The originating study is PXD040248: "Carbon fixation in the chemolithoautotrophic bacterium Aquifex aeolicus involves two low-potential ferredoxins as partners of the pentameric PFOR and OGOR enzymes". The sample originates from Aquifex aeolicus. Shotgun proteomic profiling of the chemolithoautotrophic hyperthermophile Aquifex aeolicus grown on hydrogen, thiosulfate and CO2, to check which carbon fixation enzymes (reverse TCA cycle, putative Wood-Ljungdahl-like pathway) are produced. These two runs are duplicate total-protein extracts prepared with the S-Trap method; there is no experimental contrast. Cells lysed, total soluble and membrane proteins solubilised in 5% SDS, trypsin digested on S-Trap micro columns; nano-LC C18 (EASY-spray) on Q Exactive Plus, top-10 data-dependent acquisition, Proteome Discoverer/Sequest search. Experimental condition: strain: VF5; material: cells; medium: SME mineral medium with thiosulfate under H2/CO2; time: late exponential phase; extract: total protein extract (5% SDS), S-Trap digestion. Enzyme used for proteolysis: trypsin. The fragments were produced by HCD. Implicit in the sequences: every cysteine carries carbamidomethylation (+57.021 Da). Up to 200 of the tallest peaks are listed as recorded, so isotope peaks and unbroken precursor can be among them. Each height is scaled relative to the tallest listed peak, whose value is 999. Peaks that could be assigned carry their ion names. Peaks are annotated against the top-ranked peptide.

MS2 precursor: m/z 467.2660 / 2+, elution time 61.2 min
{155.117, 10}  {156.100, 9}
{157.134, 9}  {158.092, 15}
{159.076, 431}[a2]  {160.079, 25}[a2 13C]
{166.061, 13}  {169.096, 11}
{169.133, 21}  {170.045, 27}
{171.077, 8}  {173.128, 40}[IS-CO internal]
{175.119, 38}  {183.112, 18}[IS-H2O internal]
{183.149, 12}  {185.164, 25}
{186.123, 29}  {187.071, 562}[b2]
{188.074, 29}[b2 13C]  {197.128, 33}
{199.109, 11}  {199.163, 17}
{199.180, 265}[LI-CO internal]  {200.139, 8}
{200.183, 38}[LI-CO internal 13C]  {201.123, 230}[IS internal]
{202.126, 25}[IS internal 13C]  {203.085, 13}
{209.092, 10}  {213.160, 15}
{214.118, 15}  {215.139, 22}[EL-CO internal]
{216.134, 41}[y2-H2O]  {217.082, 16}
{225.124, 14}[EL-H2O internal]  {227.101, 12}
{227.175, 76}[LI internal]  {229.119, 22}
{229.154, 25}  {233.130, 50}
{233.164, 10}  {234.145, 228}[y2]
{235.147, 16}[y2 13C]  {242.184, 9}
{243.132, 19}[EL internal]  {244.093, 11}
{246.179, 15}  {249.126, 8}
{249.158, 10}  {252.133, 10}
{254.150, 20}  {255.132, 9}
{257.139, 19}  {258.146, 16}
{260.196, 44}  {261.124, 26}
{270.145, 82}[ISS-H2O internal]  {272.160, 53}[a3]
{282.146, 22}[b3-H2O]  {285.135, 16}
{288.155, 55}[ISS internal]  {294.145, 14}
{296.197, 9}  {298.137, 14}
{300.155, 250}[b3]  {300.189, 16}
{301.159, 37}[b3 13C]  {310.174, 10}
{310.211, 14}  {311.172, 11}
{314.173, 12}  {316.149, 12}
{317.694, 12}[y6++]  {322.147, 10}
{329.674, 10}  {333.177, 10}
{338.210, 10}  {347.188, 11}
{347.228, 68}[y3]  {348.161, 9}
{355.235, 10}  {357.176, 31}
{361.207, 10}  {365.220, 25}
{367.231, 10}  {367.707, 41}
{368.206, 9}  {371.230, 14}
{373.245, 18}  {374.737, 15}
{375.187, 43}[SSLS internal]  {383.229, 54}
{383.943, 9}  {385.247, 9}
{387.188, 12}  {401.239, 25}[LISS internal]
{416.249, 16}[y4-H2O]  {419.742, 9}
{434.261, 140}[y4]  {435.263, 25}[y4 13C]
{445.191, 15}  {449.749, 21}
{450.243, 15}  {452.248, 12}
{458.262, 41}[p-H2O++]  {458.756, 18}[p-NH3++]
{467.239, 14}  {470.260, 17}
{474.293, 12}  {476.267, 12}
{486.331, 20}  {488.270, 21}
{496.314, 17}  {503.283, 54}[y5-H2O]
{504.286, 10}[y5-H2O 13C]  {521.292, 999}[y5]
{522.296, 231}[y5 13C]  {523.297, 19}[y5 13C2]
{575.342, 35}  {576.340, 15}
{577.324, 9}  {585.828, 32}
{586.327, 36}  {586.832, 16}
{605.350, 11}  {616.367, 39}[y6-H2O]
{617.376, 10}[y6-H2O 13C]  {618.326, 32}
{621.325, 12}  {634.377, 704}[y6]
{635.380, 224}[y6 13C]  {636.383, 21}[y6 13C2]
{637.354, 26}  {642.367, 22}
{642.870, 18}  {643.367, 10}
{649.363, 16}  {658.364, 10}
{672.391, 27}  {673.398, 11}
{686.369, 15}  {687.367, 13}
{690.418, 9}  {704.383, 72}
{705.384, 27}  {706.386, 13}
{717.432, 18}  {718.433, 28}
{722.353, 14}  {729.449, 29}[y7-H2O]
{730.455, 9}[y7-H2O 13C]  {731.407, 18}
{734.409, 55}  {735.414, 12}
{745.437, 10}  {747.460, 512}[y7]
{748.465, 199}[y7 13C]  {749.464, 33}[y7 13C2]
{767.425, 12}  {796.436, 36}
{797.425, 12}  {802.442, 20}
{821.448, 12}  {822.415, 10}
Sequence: GELISSLSK (99%)
Mods: none
Calculated mass: 932.5179 Da
Precursor error: -0.4 ppm
Share of listed intensity explained: 75%
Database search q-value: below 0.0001
Protein's organism: Aquifex aeolicus
Neutral mass: 932.517 Da
Stretches of unproven order: G1-E2, S8-K9